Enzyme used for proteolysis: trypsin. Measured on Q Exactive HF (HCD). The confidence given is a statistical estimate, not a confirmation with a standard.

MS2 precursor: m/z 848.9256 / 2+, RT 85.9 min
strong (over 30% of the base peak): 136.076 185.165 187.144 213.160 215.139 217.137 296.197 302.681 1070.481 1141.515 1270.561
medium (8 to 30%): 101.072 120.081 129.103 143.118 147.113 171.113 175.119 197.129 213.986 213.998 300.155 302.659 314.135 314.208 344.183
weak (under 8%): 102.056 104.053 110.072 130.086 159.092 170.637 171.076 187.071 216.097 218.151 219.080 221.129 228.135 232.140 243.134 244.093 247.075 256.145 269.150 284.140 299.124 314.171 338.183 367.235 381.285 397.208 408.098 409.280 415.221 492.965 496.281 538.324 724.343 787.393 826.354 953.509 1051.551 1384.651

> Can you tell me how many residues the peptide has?
It has 14 residues.

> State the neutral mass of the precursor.
1695.837 Da, from (m/z − 1.00728) × 2.

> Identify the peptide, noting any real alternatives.
1. VLTIEAPFTEEEYR	99%

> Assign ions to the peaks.
102.056: immonium E | 120.081: immonium F | 136.076: immonium Y | 175.119: y1 | 185.165: a2 | 187.144: internal LT-28 | 197.129: internal LT-18 | 213.160: b2 | 215.139: internal LT | 243.134: internal IE | 296.197: b3-18 | 314.171: internal IEA | 314.208: b3 | 338.183: y2 | 344.183: internal TIE | 409.280: b4-18 | 415.221: internal TIEA | 538.324: b5-18 | 826.354: y6 | 1070.481: y8 | 1141.515: y9 | 1270.561: y10